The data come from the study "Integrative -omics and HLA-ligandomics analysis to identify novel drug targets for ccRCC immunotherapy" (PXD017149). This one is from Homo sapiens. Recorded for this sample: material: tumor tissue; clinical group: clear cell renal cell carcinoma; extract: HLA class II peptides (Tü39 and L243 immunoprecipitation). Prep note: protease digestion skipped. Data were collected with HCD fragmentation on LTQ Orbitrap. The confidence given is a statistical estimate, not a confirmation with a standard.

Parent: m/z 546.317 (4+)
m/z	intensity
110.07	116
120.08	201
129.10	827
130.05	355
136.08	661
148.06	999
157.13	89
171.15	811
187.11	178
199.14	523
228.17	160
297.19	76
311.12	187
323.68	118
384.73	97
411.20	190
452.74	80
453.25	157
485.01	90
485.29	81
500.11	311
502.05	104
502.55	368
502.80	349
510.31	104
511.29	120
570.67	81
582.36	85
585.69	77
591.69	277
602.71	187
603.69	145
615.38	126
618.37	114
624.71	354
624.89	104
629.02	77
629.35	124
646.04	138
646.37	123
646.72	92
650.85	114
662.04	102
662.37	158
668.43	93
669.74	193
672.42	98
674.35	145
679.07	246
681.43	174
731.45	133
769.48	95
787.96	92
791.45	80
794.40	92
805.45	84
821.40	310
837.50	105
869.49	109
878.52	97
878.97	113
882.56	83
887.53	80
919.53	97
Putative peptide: VVVKEITIHTKLPAKDVYE (99%)
Modified residues: none
Elemental formula: C101H168N24O29
Calculated monoisotopic mass: 2181.2409 Da
Matched intensity: 59%
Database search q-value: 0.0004
Measured neutral mass: 2181.239 Da
Order taken from the database: E5-I6, T10-K11, P13-D16
Peak identities:
y1	148.06
a2	171.15
imm(Y)	136.08
b2	199.14
y1-H2O	130.05
b17(3+)	624.71
y7	821.40
b16(3+)	591.69
b18(3+)	679.07
y7(2+)	411.20
y2	311.12
b12(2+)	681.43
VK internal	228.17
y17(3+) iso1	662.37
TIHT internal	453.25
PAKDVY internal	674.35
y16(3+) iso1	629.35
PAKDV internal	511.29
imm(H)	110.07
y11(2+)	650.85
y15(2+)	878.97
b11(2+)	624.89
b9(2+)	510.31
y17(3+)	662.04
b12-H2O(2+)	672.42
b16-NH3(2+)	878.52
b7	769.48
b6	668.43
y14-H2O(2+)	805.45
b8	882.56
y16(3+)	629.02
PAK internal	297.19